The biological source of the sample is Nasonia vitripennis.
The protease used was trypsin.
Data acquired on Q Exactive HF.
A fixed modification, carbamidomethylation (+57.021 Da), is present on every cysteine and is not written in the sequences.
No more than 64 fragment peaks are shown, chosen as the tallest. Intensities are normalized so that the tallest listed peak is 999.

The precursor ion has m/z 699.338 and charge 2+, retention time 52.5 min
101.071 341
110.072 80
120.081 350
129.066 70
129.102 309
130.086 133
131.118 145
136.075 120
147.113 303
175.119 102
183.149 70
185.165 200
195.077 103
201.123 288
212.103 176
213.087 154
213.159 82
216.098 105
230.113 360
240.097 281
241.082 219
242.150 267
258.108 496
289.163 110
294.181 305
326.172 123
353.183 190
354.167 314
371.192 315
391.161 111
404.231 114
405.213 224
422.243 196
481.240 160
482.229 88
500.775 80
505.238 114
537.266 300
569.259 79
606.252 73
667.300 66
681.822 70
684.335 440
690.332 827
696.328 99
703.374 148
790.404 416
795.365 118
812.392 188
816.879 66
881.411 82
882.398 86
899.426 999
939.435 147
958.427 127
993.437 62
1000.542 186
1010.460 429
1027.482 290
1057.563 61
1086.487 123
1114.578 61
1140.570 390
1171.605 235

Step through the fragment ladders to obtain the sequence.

Since the precursor at m/z 699.338 has charge 2+, its neutral mass is 1396.661 Da.

The y ladder begins at 19.018 (water plus a proton) and is read from the C-terminus:
y1 147.113: +128.095 = K
y2 294.181: +147.068 = F
y3 422.243: +128.062 = Q
y4 537.266: +115.023 = D
y5 684.335: +147.069 = F
y6 812.392: +128.057 = Q
y7 899.426: +87.034 = S
y8 1027.482: +128.056 = Q
y9 1140.570: +113.088 = L/I
Last y -> MH+ (whole peptide): 257.10 = perhaps A + W, or C(+57.02) + P, or E + Q (order unknown)

Stepping through the b ions from the N-terminus, beginning from a proton (1.007):
b2 258.108: +257.101 = perhaps A + W, or C(+57.02) + P, or E + Q (order unknown)
b3 371.192: +113.084 = L/I

So far the sequence reads <gap 257.101>LQSQFDQFK, with masses in place of the unread parts. L stands for leucine or isoleucine, which have the same mass.

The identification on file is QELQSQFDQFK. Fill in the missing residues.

- QE: calculated 257.101, observed 257.101
Calculated mass 1396.662 Da; observed 1396.661 Da.

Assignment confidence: 99%
Ions assigned:
147.113  y1
294.181  y2
422.243  y3
537.266  y4
684.335  y5
812.392  y6
899.426  y7
1027.482  y8
1140.570  y9
258.108  b2
371.192  b3
129.102  y1-18
130.086  y1-17
404.231  y3-18
405.213  y3-17
795.365  y6-17
881.411  y7-18
882.398  y7-17
1010.460  y8-17
505.238  y8-18^2
240.097  b2-18
241.082  b2-17
353.183  b3-18
354.167  b3-17
481.240  b4-18
482.229  b4-17
569.259  b5-17
696.328  b6-18
958.427  b8-18
1086.487  b9-18
101.071  a1
230.113  a2
690.332  parent-18^2
216.098  int(QS)
242.150  int(LQ)
391.161  int(QFD)
120.081  imm(F)